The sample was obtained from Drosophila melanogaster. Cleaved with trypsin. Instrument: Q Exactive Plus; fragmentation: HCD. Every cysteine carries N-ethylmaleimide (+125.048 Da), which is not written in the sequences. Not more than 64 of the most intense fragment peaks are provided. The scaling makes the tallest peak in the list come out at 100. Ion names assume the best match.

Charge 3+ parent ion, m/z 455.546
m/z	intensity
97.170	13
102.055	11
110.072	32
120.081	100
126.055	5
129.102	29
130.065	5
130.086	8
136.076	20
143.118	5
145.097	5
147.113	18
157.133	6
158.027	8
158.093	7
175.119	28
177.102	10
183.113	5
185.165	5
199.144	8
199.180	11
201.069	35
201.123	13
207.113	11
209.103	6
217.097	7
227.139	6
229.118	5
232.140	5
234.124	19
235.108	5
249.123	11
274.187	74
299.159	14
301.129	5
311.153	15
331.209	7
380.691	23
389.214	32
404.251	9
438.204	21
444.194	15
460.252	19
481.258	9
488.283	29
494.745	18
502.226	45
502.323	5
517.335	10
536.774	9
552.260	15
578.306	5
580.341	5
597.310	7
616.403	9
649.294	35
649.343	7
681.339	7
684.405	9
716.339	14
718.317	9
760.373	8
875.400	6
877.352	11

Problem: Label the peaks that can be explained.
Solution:
  175.119 y1 +R
  232.140 y2 +G
  331.209 y3 +V
  460.252 y4 +E
  597.310 y5 +H
  299.159 y5²⁺
  760.373 y6 +Y
  380.691 y6²⁺
  875.400 y7 +D
  438.204 y7²⁺
  494.745 y8²⁺ +L
  552.260 y9²⁺ +D
  158.093 y1-NH3
  234.124 a2
  102.055 imm. E
  110.072 imm. H
  120.081 imm. F
  136.076 imm. Y

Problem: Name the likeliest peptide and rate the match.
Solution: NFDLDYHEVGR - high